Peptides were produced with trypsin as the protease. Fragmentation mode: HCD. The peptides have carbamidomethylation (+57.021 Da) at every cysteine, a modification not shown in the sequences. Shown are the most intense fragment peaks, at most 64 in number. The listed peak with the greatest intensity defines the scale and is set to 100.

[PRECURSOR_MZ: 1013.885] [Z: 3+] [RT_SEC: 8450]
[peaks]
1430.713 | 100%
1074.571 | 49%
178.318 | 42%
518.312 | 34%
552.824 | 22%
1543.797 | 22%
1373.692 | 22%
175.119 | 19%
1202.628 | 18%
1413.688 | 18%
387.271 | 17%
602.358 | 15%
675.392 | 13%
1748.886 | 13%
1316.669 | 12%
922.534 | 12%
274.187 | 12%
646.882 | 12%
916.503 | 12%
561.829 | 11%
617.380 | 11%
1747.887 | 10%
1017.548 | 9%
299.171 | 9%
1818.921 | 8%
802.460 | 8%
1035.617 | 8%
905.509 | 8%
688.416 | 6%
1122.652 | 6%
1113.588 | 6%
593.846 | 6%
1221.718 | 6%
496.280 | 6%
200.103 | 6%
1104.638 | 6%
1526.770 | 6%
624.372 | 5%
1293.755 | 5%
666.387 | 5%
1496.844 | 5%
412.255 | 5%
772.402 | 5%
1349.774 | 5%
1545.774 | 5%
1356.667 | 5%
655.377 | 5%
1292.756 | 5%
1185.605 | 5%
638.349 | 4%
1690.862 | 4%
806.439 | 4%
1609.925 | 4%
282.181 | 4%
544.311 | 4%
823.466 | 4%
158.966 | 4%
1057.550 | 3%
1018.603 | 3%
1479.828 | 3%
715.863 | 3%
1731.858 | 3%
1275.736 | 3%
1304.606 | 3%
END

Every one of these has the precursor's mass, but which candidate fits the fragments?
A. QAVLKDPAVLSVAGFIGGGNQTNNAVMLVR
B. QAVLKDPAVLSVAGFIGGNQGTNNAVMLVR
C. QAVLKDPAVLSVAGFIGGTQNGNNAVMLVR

B, QAVLKDPAVLSVAGFIGGNQGTNNAVMLVR.

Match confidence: near certain
Ion assignments: 175.12 -> y1, 200.10 -> b2, 274.19 -> y2, 299.17 -> b3, 387.27 -> y3, 412.26 -> b4, 518.31 -> y4, 552.82 -> b11-H2O++, 561.83 -> b11++, 602.36 -> b12-H2O++, 617.38 -> y5, 638.35 -> b6-NH3, 646.88 -> b13++, 655.38 -> b6, 666.39 -> b14-H2O++, 675.39 -> b14++, 688.42 -> y6, 715.86 -> y14++, 772.40 -> y15++, 802.46 -> y7, 806.44 -> b8-NH3, 823.47 -> b8, 905.51 -> b9-NH3, 916.50 -> y8, 922.53 -> b9, 1017.55 -> y9, 1035.62 -> b10, 1057.55 -> y10-NH3, 1074.57 -> y10, 1104.64 -> b11-H2O, 1122.65 -> b11, 1185.61 -> y11-NH3, 1202.63 -> y11, 1221.72 -> b12, 1275.74 -> b13-NH3, 1292.76 -> b13, 1293.76 -> b13 M+1, 1316.67 -> y12, 1349.77 -> b14, 1356.67 -> y13-NH3, 1373.69 -> y13, 1413.69 -> y14-NH3, 1430.71 -> y14, 1479.83 -> b15-NH3, 1496.84 -> b15, 1526.77 -> y15-NH3, 1543.80 -> y15, 1609.93 -> b16, 1690.86 -> y16, 1747.89 -> y17, 1748.89 -> y17 M+1, 1818.92 -> y18